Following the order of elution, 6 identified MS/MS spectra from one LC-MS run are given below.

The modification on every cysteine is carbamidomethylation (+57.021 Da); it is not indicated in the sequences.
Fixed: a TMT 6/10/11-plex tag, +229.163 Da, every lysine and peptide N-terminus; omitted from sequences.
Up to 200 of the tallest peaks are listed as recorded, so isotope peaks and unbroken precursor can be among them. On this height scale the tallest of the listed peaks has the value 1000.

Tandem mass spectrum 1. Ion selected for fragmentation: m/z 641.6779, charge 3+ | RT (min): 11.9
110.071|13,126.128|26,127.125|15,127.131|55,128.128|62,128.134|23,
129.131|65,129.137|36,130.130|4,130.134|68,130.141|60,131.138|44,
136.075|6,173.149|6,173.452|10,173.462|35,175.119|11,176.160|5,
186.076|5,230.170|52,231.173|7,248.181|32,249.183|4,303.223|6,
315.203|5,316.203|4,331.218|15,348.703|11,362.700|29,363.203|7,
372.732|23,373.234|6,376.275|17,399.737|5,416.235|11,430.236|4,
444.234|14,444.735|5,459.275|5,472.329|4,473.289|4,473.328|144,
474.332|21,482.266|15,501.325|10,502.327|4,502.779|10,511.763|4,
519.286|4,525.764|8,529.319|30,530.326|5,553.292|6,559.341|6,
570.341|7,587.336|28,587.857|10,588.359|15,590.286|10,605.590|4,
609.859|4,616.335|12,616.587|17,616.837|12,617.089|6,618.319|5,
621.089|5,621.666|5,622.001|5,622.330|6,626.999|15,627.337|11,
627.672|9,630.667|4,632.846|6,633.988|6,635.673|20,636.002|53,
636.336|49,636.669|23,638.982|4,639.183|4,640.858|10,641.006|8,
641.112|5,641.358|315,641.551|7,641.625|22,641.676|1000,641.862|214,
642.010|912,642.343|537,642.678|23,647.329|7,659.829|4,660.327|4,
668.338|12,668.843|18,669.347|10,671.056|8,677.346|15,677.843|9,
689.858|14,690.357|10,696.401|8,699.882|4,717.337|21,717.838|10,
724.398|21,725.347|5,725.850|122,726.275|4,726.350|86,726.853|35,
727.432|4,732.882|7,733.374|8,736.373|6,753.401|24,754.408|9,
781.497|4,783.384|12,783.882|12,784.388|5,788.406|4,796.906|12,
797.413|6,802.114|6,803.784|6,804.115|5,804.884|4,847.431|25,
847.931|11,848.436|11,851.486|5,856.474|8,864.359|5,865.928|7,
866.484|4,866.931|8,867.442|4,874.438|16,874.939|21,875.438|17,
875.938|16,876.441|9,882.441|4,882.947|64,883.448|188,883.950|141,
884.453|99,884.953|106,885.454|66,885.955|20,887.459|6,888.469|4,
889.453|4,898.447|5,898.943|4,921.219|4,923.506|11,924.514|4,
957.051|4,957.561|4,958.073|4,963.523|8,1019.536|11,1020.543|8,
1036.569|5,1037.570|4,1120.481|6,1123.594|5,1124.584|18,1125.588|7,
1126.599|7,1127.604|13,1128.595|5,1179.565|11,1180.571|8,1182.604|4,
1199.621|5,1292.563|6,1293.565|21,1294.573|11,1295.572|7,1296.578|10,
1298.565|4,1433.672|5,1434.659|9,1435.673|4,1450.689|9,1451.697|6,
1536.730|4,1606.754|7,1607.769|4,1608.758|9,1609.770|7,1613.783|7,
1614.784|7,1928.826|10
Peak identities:
110.071	imm H
126.128	reporter ion
127.125	reporter ion
127.131	reporter ion
128.128	reporter ion
128.134	reporter ion
129.131	reporter ion
129.137	reporter ion
130.130	reporter ion
130.134	reporter ion
130.141	reporter ion
131.138	reporter ion
136.075	imm Y
230.170	tag ion
231.173	tag ion 13C
303.223	a1
331.218	b1
362.700	b4 2+
363.203	b4 2+ 13C
372.732	y4 2+
373.234	y4 2+ 13C
376.275	y1
444.234	b5 2+
444.735	b5 2+ 13C
459.275	b2
473.328	y2
474.332	y2 13C
525.764	b6 2+
559.341	a3
570.341	y3-H2O
587.336	b3
588.359	y3
590.286	b7 2+
635.673	parent-H2O 3+
636.002	parent-NH3 3+
636.336	parent-NH3 3+ 13C
636.669	parent-NH3 3+ 13C2
641.676	parent 3+
642.010	parent 3+ 13C
642.343	parent 3+ 13C2
642.678	parent 3+ 13C3
659.829	b8-NH3 2+
660.327	y8-NH3 2+
668.338	b8 2+
668.843	y8 2+
669.347	y8 2+ 13C
696.401	a4
717.337	b9-NH3 2+
717.838	b9-NH3 2+ 13C
724.398	b4
725.850	b9 2+
726.350	b9 2+ 13C
726.853	b9 2+ 13C2
727.432	y4-NH3
732.882	y9 2+
796.906	y10 2+
797.413	y10 2+ 13C
856.474	y5-NH3
887.459	b5
888.469	b5 13C
1019.536	y6-NH3
1020.543	y6-NH3 13C
1036.569	y6
1037.570	y6 13C
1179.565	b7
1180.571	b7 13C
1182.604	y7-NH3
1199.621	y7
1433.672	b9-NH3
1450.689	b9
1451.697	b9 13C
Proposed peptide: TQQHYYERDPK (prob. 0.99)
Chemical formula: C80[13C]8H133N21[15N]2O25; Matched intensity: 64%; Species: Homo sapiens; Measured neutral mass: 1922.012 Da

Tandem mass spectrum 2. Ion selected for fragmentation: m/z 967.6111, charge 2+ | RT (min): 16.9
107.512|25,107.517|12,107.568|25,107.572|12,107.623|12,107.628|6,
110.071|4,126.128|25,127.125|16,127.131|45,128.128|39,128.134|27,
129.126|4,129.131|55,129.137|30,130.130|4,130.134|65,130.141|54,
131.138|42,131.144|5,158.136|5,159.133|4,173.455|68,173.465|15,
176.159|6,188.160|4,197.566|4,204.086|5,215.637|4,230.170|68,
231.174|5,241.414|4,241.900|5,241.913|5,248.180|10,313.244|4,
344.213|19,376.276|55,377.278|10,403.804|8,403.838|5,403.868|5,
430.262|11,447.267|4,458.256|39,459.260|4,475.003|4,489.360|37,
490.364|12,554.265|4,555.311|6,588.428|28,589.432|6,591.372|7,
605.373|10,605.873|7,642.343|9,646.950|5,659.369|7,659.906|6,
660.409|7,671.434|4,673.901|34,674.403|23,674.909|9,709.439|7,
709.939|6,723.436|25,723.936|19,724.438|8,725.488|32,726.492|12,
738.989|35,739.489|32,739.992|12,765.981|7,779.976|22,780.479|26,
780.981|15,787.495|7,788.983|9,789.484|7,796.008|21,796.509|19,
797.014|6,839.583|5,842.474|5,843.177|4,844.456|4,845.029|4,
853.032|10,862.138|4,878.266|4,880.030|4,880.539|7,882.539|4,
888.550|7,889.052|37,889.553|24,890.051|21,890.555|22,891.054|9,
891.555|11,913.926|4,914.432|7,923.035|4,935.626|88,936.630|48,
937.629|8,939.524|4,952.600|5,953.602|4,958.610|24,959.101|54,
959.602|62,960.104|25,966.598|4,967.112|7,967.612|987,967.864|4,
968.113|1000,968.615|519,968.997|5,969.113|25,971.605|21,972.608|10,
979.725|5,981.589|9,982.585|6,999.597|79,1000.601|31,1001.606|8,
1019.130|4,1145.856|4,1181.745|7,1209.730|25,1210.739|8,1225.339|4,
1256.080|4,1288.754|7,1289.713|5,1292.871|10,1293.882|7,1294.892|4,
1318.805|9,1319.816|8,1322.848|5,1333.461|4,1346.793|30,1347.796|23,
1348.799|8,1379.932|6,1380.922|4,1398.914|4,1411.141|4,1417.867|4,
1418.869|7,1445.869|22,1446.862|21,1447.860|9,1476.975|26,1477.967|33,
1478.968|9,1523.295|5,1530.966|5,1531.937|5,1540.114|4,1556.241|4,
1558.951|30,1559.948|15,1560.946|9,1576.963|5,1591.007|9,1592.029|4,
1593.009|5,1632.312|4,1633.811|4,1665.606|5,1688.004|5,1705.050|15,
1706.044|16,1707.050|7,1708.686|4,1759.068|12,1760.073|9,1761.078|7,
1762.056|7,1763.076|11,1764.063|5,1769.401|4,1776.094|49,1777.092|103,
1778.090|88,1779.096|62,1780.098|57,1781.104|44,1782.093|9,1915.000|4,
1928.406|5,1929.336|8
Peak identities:
110.071	imm H
126.128	reporter ion
127.125	reporter ion
127.131	reporter ion
128.128	reporter ion
128.134	reporter ion
129.126	reporter ion
129.131	reporter ion
129.137	reporter ion
130.130	reporter ion
130.134	reporter ion
130.141	reporter ion
131.138	reporter ion
131.144	reporter ion
230.170	tag ion
231.174	tag ion 13C
344.213	b1
376.276	y1
377.278	y1 13C
430.262	a2
458.256	b2
459.260	b2 13C
489.360	y2
490.364	y2 13C
555.311	b3
588.428	y3
589.432	y3 13C
605.373	b7 2+
605.873	b7 2+ 13C
642.343	b4
646.950	y7 2+
673.901	b8 2+
674.403	b8 2+ 13C
674.909	b8 2+ 13C2
723.436	b9 2+
723.936	b9 2+ 13C
724.438	b9 2+ 13C2
725.488	y4
726.492	y4 13C
738.989	y9 2+
739.489	y9 2+ 13C
739.992	y9 2+ 13C2
779.976	b10 2+
780.479	b10 2+ 13C
780.981	b10 2+ 13C2
787.495	y10-NH3 2+
796.008	y10 2+
796.509	y10 2+ 13C
797.014	y10 2+ 13C2
935.626	y6
936.630	y6 13C
937.629	y6 13C2
958.610	parent-H2O 2+
959.101	parent-NH3 2+
959.602	parent-NH3 2+ 13C
960.104	parent-NH3 2+ 13C2
967.612	parent 2+
968.113	parent 2+ 13C
968.615	parent 2+ 13C2
969.113	parent 2+ 13C3
971.605	a5
972.608	a5 13C
981.589	b5-H2O
982.585	b5-H2O 13C
999.597	b5
1000.601	b5 13C
1001.606	b5 13C2
1181.745	a7
1209.730	b7
1210.739	b7 13C
1292.871	y7
1293.882	y7 13C
1294.892	y7 13C2
1318.805	a8
1319.816	a8 13C
1346.793	b8
1347.796	b8 13C
1348.799	b8 13C2
1379.932	y8
1417.867	a9
1418.869	a9 13C
1445.869	b9
1446.862	b9 13C
1447.860	b9 13C2
1476.975	y9
1477.967	y9 13C
1478.968	y9 13C2
1558.951	b10
1559.948	b10 13C
1560.946	b10 13C2
1591.007	y10
Proposed peptide: NNPSKPLHVIK (prob. 0.99)
Chemical formula: C80[13C]12H155N20[15N]3O21; Matched intensity: 79%; Species: Homo sapiens; Measured neutral mass: 1933.208 Da

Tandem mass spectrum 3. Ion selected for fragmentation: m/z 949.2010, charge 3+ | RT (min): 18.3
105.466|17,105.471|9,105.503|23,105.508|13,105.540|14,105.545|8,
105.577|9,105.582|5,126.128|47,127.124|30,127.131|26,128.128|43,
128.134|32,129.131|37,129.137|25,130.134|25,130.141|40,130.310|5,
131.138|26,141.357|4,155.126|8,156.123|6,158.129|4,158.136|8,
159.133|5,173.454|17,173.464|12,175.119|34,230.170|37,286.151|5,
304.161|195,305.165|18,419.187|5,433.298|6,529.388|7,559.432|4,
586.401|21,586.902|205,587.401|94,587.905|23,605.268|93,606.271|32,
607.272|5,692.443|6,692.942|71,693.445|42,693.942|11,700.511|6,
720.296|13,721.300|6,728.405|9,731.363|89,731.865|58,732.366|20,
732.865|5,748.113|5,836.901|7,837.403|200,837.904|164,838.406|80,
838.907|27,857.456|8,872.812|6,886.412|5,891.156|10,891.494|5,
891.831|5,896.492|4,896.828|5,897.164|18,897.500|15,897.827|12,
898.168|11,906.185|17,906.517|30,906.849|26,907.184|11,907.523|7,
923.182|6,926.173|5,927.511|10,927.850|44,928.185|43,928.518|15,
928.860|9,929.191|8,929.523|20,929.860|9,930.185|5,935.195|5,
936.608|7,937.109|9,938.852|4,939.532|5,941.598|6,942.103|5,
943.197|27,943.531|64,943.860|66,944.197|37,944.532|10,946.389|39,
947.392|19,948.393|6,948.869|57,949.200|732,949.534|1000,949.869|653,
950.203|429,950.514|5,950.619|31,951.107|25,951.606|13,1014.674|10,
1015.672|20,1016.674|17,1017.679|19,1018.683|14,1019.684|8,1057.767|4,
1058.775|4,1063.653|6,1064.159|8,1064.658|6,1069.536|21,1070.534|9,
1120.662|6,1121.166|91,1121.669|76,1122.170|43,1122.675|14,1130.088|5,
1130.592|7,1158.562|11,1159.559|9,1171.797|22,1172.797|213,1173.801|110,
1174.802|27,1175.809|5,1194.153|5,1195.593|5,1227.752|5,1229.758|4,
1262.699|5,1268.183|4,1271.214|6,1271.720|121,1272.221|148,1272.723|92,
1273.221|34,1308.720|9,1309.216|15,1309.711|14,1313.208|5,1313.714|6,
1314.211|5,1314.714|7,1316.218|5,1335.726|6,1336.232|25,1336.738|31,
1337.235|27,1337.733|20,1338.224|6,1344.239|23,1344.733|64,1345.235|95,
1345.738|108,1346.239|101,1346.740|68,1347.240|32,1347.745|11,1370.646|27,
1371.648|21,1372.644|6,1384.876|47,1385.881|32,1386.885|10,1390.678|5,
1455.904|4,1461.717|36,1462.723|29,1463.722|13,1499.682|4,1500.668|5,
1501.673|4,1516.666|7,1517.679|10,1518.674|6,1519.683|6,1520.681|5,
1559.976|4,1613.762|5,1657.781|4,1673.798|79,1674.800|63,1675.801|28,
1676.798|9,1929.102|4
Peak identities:
126.128	reporter ion
127.124	reporter ion
127.131	reporter ion
128.128	reporter ion
128.134	reporter ion
129.131	reporter ion
129.137	reporter ion
130.134	reporter ion
130.141	reporter ion
131.138	reporter ion
175.119	y1
230.170	tag ion
286.151	y2-H2O
304.161	y2
305.165	y2 13C
419.187	y3
529.388	b3 2+
559.432	a1
586.902	b4 2+
587.401	b4 2+ 13C
587.905	b4 2+ 13C2
605.268	y4
606.271	y4 13C
607.272	y4 13C2
692.942	b6 2+
693.445	b6 2+ 13C
693.942	b6 2+ 13C2
700.511	b2
720.296	y5
721.300	y5 13C
731.363	y10 2+
731.865	y10 2+ 13C
732.366	y10 2+ 13C2
732.865	y10 2+ 13C3
837.403	y12 2+
837.904	y12 2+ 13C
838.406	y12 2+ 13C2
838.907	y12 2+ 13C3
941.598	b9-H2O 2+
942.103	b9-H2O 2+ 13C
943.197	parent-H2O 3+
943.531	parent-NH3 3+
943.860	parent-NH3 3+ 13C
944.197	parent-NH3 3+ 13C2
944.532	parent-NH3 3+ 13C3
946.389	y7
947.392	y7 13C
948.393	y7 13C2
949.200	parent 3+
949.534	parent 3+ 13C
949.869	parent 3+ 13C2
950.203	parent 3+ 13C3
1057.767	b3
1058.775	b3 13C
1063.653	b11 2+
1064.159	b11 2+ 13C
1064.658	b11 2+ 13C2
1121.166	b12 2+
1121.669	b12 2+ 13C
1122.170	b12 2+ 13C2
1122.675	b12 2+ 13C3
1130.088	y15 2+
1130.592	y15 2+ 13C
1172.797	b4
1173.801	b4 13C
1174.802	b4 13C2
1175.809	b4 13C3
1271.720	b14 2+
1272.221	b14 2+ 13C
1272.723	b14 2+ 13C2
1273.221	b14 2+ 13C3
1336.232	b15 2+
1336.738	b15 2+ 13C
1337.235	b15 2+ 13C2
1337.733	b15 2+ 13C3
1384.876	b6
1385.881	b6 13C
1386.885	b6 13C2
1390.678	y9
1455.904	b7
1461.717	y10
1462.723	y10 13C
1463.722	y10 13C2
1673.798	y12
1674.800	y12 13C
1675.801	y12 13C2
1676.798	y12 13C3
Proposed peptide: KIKDPDASKPEDWDER (prob. 0.99)
Chemical formula: C115[13C]16H209N27[15N]4O38; Matched intensity: 80%; Species: Homo sapiens; Measured neutral mass: 2844.581 Da

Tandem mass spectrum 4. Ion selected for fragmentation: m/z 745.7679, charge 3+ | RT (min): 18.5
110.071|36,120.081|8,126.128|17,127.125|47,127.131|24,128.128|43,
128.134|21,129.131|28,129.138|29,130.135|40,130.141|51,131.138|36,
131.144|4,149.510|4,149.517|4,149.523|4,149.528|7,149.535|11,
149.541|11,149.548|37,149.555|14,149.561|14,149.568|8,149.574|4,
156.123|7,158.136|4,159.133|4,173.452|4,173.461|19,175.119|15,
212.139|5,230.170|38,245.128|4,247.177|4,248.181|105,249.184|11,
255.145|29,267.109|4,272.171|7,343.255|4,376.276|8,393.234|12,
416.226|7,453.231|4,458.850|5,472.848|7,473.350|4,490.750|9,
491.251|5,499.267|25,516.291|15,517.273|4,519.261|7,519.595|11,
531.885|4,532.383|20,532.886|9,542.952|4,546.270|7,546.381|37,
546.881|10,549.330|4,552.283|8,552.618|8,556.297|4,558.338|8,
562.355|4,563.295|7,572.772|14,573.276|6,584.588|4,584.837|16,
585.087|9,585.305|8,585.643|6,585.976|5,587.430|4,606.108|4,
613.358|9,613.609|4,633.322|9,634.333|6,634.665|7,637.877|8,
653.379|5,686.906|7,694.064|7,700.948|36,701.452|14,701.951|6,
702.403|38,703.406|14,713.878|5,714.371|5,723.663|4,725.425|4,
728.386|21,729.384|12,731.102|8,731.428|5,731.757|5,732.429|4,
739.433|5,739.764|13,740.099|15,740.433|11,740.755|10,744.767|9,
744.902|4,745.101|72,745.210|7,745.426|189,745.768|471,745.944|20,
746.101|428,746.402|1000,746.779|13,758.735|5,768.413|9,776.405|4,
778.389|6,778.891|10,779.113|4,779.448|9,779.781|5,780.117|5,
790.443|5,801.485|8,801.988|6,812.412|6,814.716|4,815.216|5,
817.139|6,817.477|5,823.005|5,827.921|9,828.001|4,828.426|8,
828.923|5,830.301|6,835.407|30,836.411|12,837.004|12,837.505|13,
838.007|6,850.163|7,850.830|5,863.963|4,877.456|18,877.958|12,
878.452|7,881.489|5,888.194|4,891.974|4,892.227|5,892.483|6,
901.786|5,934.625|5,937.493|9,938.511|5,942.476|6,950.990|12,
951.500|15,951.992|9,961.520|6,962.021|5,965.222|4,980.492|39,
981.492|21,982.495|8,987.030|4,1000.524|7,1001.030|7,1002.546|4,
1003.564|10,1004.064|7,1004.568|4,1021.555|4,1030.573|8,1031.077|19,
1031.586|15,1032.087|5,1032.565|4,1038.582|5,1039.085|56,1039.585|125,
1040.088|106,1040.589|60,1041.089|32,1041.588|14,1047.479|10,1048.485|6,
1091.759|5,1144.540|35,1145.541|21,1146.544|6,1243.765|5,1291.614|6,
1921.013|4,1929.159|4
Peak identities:
120.081	imm F
126.128	reporter ion
127.125	reporter ion
127.131	reporter ion
128.128	reporter ion
128.134	reporter ion
129.131	reporter ion
129.138	reporter ion
130.135	reporter ion
130.141	reporter ion
131.138	reporter ion
131.144	reporter ion
175.119	y1
230.170	tag ion
472.848	b2 2+
473.350	b2 2+ 13C
546.270	y5-NH3
546.381	b3 2+
546.881	b3 2+ 13C
563.295	y5
572.772	y11 2+
573.276	y11 2+ 13C
587.430	b1
700.948	b6 2+
701.452	b6 2+ 13C
701.951	b6 2+ 13C2
739.764	parent-H2O 3+
740.099	parent-H2O 3+ 13C
740.433	parent-H2O 3+ 13C2
745.768	parent 3+
746.101	parent 3+ 13C
801.485	b8 2+
801.988	b8 2+ 13C
828.001	b9-H2O 2+
835.407	y8
836.411	y8 13C
837.004	b9 2+
837.505	b9 2+ 13C
838.007	b9 2+ 13C2
1047.479	y10
1048.485	y10 13C
1091.759	b3
1144.540	y11
1145.541	y11 13C
1146.544	y11 13C2
1291.614	y12
Proposed peptide: KKFPPDNSAPYGAR (prob. 0.99)
Chemical formula: C94[13C]12H166N23[15N]3O26; Matched intensity: 36%; Species: Homo sapiens; Measured neutral mass: 2234.282 Da

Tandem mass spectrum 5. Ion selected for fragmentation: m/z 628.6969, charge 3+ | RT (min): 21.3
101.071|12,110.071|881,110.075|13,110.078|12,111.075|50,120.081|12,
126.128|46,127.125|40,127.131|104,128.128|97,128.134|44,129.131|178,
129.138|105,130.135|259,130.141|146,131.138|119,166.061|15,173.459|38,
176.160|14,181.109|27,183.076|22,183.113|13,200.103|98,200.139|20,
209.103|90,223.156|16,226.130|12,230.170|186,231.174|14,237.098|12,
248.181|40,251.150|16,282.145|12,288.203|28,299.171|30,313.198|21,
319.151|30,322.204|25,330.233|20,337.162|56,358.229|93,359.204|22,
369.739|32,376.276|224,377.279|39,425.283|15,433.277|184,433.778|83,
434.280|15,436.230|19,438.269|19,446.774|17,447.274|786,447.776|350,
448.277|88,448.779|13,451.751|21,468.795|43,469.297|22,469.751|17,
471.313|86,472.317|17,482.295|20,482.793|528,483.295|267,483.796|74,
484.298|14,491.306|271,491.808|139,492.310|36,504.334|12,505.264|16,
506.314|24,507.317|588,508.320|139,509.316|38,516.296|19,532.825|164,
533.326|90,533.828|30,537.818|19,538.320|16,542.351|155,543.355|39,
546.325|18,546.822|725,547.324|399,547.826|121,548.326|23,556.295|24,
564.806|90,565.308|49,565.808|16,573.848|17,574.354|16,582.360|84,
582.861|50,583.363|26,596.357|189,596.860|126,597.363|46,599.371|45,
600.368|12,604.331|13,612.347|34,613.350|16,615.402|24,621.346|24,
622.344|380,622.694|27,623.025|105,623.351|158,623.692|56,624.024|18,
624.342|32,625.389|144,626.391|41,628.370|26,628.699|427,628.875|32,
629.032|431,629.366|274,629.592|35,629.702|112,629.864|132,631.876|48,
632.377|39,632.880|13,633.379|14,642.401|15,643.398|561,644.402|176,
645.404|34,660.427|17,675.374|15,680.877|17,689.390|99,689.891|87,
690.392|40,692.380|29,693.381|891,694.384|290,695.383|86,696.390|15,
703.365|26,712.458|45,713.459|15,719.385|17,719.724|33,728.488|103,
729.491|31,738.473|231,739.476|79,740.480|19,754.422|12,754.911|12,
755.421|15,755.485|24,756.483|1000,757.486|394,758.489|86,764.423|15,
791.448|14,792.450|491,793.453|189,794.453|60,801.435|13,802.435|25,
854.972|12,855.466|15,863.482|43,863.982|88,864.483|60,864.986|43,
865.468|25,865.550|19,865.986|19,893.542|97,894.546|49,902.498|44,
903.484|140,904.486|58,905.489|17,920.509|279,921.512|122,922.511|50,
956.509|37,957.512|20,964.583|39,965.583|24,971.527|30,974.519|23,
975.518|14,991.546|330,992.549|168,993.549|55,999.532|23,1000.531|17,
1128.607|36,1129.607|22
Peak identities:
101.071	imm Q
110.071	imm H
111.075	imm H 13C
126.128	reporter ion
127.125	reporter ion
127.131	reporter ion
128.128	reporter ion
128.134	reporter ion
129.131	reporter ion
129.138	reporter ion
130.135	reporter ion
130.141	reporter ion
131.138	reporter ion
181.109	int HA-CO
200.103	int AQ
209.103	int HA
223.156	int LH-CO
230.170	tag ion
231.174	tag ion 13C
251.150	int LH
299.171	int AQV
330.233	a1
337.162	int HAQ
358.229	b1
376.276	y1
377.279	y1 13C
436.230	int HAQV
438.269	b6-H2O 2+
447.274	b6 2+
447.776	b6 2+ 13C
448.277	b6 2+ 13C2
448.779	b6 2+ 13C3
451.751	y6-H2O 2+
471.313	b2
472.317	b2 13C
482.793	b7 2+
483.295	b7 2+ 13C
483.796	b7 2+ 13C2
484.298	b7 2+ 13C3
507.317	y2
508.320	y2 13C
537.818	b8-H2O 2+
538.320	b8-H2O 2+ 13C
542.351	b3
543.355	b3 13C
546.822	b8 2+
547.324	b8 2+ 13C
547.826	b8 2+ 13C2
548.326	b8 2+ 13C3
556.295	y8-NH3 2+
564.806	y8 2+
565.308	y8 2+ 13C
565.808	y8 2+ 13C2
596.357	b9 2+
596.860	b9 2+ 13C
597.363	b9 2+ 13C2
604.331	y3-H2O
612.347	y9-H2O 2+
615.402	a4
621.346	y9 2+
622.344	y3
622.694	parent-H2O 3+
623.025	parent-NH3 3+
623.351	y3 13C
625.389	b4-H2O
626.391	b4-H2O 13C
628.699	parent 3+
629.032	parent 3+ 13C
629.366	parent 3+ 13C2
629.702	parent 3+ 13C3
631.876	b10 2+
632.377	b10 2+ 13C
632.880	b10 2+ 13C2
633.379	b10 2+ 13C3
643.398	b4
644.402	b4 13C
645.404	b4 13C2
675.374	y4-H2O
680.877	b11-NH3 2+
689.390	b11 2+
689.891	b11 2+ 13C
690.392	b11 2+ 13C2
693.381	y4
694.384	y4 13C
695.383	y4 13C2
696.390	y4 13C3
728.488	a5
729.491	a5 13C
738.473	b5-H2O
739.476	b5-H2O 13C
740.480	b5-H2O 13C2
754.911	b12 2+
755.421	y12-NH3 2+
756.483	b5
757.486	b5 13C
758.489	b5 13C2
792.450	y5
793.453	y5 13C
794.453	y5 13C2
865.550	a6
893.542	b6
894.546	b6 13C
902.498	y6-H2O
903.484	y6-NH3
904.486	y6-NH3 13C
905.489	y6-NH3 13C2
920.509	y6
921.512	y6 13C
922.511	y6 13C2
964.583	b7
965.583	b7 13C
974.519	y7-NH3
975.518	y7-NH3 13C
991.546	y7
992.549	y7 13C
993.549	y7 13C2
1128.607	y8
1129.607	y8 13C
Proposed peptide: QIATLHAQVADMK (prob. 0.99)
Chemical formula: C77[13C]8H144N20[15N]2O23S; Matched intensity: 85%; Species: Homo sapiens; Measured neutral mass: 1883.069 Da

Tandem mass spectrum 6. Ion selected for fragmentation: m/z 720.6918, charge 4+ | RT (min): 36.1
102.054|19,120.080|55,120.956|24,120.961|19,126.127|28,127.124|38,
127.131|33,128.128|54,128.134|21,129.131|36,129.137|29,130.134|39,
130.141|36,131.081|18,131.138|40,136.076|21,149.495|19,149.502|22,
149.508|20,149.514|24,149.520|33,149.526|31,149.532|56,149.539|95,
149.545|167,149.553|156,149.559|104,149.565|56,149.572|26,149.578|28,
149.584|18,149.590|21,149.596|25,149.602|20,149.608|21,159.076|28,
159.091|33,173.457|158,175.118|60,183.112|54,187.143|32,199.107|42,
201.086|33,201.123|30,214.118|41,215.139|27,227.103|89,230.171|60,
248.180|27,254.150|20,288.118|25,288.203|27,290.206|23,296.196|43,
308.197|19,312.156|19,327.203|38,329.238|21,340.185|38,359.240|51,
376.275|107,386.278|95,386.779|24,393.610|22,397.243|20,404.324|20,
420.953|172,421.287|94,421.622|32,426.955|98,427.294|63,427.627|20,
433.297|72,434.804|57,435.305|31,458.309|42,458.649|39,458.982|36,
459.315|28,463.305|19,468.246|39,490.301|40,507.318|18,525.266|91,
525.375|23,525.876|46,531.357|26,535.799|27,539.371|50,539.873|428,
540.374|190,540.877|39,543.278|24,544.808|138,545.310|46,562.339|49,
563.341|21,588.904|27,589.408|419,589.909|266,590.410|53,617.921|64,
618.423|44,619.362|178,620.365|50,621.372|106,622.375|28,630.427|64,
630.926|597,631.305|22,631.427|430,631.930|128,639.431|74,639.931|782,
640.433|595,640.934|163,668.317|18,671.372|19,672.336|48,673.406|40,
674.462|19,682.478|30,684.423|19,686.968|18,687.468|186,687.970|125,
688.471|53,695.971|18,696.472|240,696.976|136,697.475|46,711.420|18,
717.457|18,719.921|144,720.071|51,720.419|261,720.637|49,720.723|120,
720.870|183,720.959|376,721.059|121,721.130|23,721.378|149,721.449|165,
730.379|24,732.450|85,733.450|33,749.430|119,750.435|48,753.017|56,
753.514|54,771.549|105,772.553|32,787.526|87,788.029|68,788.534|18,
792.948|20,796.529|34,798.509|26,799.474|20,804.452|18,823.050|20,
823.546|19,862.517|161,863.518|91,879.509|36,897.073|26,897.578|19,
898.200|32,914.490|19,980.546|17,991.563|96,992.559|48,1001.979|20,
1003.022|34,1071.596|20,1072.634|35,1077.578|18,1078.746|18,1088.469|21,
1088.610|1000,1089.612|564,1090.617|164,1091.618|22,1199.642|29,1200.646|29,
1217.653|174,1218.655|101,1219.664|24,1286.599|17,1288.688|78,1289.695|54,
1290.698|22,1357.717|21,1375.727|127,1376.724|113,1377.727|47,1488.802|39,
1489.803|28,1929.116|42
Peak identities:
102.054	imm E
126.127	reporter ion
127.124	reporter ion
127.131	reporter ion
128.128	reporter ion
128.134	reporter ion
129.131	reporter ion
129.137	reporter ion
130.134	reporter ion
130.141	reporter ion
131.081	int SA-CO
131.138	reporter ion
136.076	imm Y
159.076	int SA
175.118	y1
183.112	int VT-H2O
187.143	int TL-CO
199.107	int EP-CO
201.086	int AE
201.123	int VT
215.139	int TL
227.103	int EP
230.171	tag ion
288.118	int SAE
288.203	y2
308.197	int PPL
340.185	int PEL
359.240	y3
386.278	b3 2+
386.779	b3 2+ 13C
427.294	int LVTL
434.804	b4 2+
435.305	b4 2+ 13C
458.309	y4
459.315	y4 13C
468.246	int PELQ
531.357	b6-NH3 2+
535.799	y9-H2O 2+
539.873	b6 2+
540.374	b6 2+ 13C
540.877	b6 2+ 13C2
544.808	y9 2+
545.310	y9 2+ 13C
589.408	b7 2+
589.909	b7 2+ 13C
590.410	b7 2+ 13C2
621.372	y5
622.375	y5 13C
630.926	b8-H2O 2+
631.305	int PELQY
631.427	b8-H2O 2+ 13C
631.930	b8-H2O 2+ 13C2
639.931	b8 2+
640.433	b8 2+ 13C
640.934	b8 2+ 13C2
687.468	b9-H2O 2+
687.970	b9-H2O 2+ 13C
688.471	b9-H2O 2+ 13C2
696.472	b9 2+
696.976	b9 2+ 13C
697.475	b9 2+ 13C2
730.379	int PELQYV
749.430	y6
750.435	y6 13C
753.017	b10 2+
753.514	b10 2+ 13C
771.549	b3
772.553	b3 13C
787.526	b11-H2O 2+
788.029	b11-H2O 2+ 13C
788.534	b11-H2O 2+ 13C2
796.529	b11 2+
823.050	b12-H2O 2+
823.546	b12-H2O 2+ 13C
862.517	y7
863.518	y7 13C
991.563	y8
992.559	y8 13C
1078.746	b6
1088.610	y9
1089.612	y9 13C
1090.617	y9 13C2
1091.618	y9 13C3
1199.642	y10-H2O
1200.646	y10-H2O 13C
1217.653	y10
1218.655	y10 13C
1219.664	y10 13C2
1288.688	y11
1289.695	y11 13C
1290.698	y11 13C2
1357.717	y12-H2O
1375.727	y12
1376.724	y12 13C
1377.727	y12 13C2
1488.802	y13
1489.803	y13 13C
Proposed peptide: KLAPPLVTLLSAEPELQYVALR (prob. 0.99)
Chemical formula: C129[13C]8H229N29[15N]2O35; Matched intensity: 65%; Species: Homo sapiens; Measured neutral mass: 2878.738 Da

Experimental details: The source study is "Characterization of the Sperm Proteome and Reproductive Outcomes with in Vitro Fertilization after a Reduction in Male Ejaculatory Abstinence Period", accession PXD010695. The sample was sourced from Homo sapiens. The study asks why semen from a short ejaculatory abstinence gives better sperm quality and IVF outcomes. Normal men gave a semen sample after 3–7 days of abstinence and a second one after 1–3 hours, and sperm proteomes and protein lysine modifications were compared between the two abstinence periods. Recorded for this sample: material: sperm from semen; clinical group: normal. Peptides were produced with trypsin as the protease. The peptide ions were fragmented by HCD; the mass spectrometer was Orbitrap Fusion.